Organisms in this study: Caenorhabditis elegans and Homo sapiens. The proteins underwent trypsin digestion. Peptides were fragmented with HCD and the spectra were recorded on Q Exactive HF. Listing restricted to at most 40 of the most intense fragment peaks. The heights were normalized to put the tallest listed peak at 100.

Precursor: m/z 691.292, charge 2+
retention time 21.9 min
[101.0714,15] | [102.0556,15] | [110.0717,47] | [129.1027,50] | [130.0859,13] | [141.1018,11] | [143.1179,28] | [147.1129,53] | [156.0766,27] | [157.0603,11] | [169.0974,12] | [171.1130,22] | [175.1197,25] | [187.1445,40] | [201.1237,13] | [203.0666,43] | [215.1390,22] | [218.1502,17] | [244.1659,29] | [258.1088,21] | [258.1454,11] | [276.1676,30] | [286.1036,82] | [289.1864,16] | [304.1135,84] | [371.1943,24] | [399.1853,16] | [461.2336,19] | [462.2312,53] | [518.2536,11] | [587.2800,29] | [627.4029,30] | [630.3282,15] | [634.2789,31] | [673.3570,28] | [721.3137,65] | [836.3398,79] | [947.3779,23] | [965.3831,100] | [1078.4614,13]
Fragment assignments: {"175.1197": "y1", "276.1676": "y2", "462.2312": "y4", "634.2789": "y6", "721.3137": "y7", "836.3398": "y8", "965.3831": "y9", "1078.4614": "y10", "203.0666": "b2", "304.1135": "b3", "947.3779": "y9-H2O", "286.1036": "b3-H2O", "399.1853": "b4-H2O", "187.1445": "int(TI-CO)", "215.1390": "int(TI)", "102.0556": "E immonium"}
Best hit: SDTIEN[Deamidated]SGDGETR
Estimated probability: 99%
Next best: none found
Modified residues: deamidation on N6
Elemental formula: C52H84N16O28
Calculated mass: 1380.5641 Da
Explained intensity: 57%
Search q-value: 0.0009
Source protein: CSD domain-containing protein (cey-4, G5EDV3)